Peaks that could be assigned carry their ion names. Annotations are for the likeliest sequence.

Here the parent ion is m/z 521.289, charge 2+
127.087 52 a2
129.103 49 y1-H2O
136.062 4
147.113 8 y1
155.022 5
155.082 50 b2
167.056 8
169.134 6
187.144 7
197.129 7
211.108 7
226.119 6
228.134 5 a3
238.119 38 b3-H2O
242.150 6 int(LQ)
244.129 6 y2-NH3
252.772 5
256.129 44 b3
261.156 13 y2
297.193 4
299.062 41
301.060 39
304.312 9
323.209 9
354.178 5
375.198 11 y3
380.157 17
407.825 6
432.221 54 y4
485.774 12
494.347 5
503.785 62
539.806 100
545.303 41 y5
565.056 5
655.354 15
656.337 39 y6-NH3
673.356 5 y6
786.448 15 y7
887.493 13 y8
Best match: GPTLQIGNNK
Confidence: 0.99
PTMs: none
Elemental formula: C44H76N14O15
Calculated mass: 1040.5615 Da
Explained intensity: 54%
Precursor neutral mass: 1040.563 Da
Termini: one end was not made by the enzyme

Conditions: Sample origin: Exaiptasia diaphana. Sample details: material: whole anemones; extract: TiO2 phosphopeptide enrichment after high pH fractionation. Proteolysis was carried out with trypsin. Fragment peaks have been charge-reduced to 1+ wherever their charge could be determined.